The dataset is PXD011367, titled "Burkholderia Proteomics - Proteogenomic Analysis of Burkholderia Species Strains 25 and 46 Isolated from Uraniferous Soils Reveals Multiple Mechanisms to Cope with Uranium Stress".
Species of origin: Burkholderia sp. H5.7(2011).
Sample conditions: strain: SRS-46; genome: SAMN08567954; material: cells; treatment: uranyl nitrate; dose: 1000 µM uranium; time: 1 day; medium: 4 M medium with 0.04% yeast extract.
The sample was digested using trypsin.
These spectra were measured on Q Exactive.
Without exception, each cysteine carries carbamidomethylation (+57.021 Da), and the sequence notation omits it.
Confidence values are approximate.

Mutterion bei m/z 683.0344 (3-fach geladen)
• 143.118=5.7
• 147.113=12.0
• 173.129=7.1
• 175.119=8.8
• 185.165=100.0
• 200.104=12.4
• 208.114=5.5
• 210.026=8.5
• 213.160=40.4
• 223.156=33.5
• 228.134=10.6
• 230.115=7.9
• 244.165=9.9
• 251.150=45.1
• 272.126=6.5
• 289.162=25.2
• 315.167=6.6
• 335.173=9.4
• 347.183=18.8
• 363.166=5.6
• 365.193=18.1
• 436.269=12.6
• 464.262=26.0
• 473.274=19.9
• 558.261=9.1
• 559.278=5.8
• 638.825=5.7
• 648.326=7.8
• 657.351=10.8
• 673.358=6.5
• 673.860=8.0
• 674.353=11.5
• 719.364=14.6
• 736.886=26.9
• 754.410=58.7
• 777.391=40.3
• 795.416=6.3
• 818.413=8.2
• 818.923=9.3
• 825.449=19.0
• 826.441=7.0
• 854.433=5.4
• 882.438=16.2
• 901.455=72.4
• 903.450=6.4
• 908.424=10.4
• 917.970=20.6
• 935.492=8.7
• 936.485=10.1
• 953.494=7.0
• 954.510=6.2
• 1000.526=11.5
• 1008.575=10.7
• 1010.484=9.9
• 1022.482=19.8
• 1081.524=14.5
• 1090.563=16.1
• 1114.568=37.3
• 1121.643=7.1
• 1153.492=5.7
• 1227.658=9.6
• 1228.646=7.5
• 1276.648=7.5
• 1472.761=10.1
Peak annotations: 185.165 a2; 754.410 y7; 213.160 b2; 736.886 y13²⁺; 917.970 y17²⁺; 473.274 y4; 825.449 y8; 882.438 y16²⁺; 1090.563 y10; 719.364 int. PVWHQA; 200.104 int. AGA; 147.113 y1; 657.351 y6; 228.134 y4-H2O²⁺; 936.485 y9-NH3; 1472.761 y13; 935.492 y9-H2O; 818.413 y14²⁺; 648.326 int. PVWHQ; 1276.648 y11; 953.494 y9; 638.825 y11²⁺; 363.166 int. AGAY
Best hit: LVAGAYPVWHQAPPSPTQK
Confidence: very strong
Modified residues: none
Elemental formula: C96H143N25O25
Share of listed intensity explained: 43%
Bond coverage: 12 of 18
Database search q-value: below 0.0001
Order not fixed by the main ion series: L1-V2, G4-A5, P7-V8, P14-S15, P16-Q18